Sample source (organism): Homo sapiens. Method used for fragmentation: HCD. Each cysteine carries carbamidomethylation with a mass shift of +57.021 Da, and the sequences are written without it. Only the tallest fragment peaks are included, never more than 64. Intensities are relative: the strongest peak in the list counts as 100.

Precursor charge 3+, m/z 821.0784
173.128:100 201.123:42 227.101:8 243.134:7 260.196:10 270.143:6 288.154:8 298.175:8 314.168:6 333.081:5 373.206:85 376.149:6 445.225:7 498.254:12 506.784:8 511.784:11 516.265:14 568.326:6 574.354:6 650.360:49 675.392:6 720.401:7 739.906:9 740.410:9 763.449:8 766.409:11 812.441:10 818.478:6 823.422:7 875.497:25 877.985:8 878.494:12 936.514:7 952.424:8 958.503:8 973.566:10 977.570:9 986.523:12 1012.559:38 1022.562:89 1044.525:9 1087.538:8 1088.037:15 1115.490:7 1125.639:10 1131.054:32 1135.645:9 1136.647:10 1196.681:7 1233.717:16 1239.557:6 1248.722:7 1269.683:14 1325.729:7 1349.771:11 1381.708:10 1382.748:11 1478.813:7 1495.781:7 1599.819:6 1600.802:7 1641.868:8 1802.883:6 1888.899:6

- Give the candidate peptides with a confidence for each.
  1) SLSSDGCIYETLIPIRPADPEK (99%)

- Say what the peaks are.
  a2 = 173.128; y9 = 1022.562; y3 = 373.206; internal PIRPAD = 650.360; b2 = 201.123; y20(2+) = 1131.054; y19(2+) M+1 = 1088.037; y17(2+) = 986.523; y15(2+) M+1 = 878.494; y9(2+) = 511.784; y12 = 1349.771; y10 M+1 = 1136.647; y10 = 1135.645; y13(2+) M+1 = 740.410; y13(2+) = 739.906; y14 = 1641.868; b3 = 288.154; y15(2+) = 877.985; y19(2+) = 1087.538; internal PE = 227.101; y13 = 1478.813; y11 = 1248.722; y10(2+) = 568.326; y12(2+) = 675.392; b3-H2O = 270.143

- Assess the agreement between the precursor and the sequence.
  The expected m/z is 821.0808, making the error -3.0 ppm.

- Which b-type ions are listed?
  b2 and b3.